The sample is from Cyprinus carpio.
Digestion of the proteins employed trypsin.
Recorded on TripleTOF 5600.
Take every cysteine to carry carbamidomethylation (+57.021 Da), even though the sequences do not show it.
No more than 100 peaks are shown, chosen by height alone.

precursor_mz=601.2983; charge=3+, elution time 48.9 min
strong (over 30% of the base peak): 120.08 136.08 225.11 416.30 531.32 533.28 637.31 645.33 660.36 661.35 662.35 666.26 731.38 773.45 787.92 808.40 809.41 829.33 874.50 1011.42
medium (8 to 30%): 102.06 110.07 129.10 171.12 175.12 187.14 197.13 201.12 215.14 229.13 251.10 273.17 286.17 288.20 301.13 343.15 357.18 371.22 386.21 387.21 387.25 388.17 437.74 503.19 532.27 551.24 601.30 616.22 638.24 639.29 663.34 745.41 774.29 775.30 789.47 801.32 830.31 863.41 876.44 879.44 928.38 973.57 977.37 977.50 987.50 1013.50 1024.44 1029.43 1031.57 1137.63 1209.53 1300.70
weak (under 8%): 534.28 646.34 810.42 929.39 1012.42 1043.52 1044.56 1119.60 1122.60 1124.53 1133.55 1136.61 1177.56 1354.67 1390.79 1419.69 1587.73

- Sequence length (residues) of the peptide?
  It contains 14 residues.

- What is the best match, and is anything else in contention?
  DYSHYYVTIEDLRK, probability 99%

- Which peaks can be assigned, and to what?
  110.07: imm(H), 129.10: y1-H2O, 136.08: imm(Y), 251.10: a2, 416.30: y3, 503.19: b4, 531.32: y4, 601.30: p^3+, 660.36: y5, 666.26: b5, 773.45: y6, 801.32: a6, 829.33: b6, 874.50: y7, 928.38: b7, 973.57: y8, 1011.42: b8-H2O, 1012.42: b8-H2O iso1, 1029.43: b8, 1119.60: y9-NH3, 1124.53: b9-H2O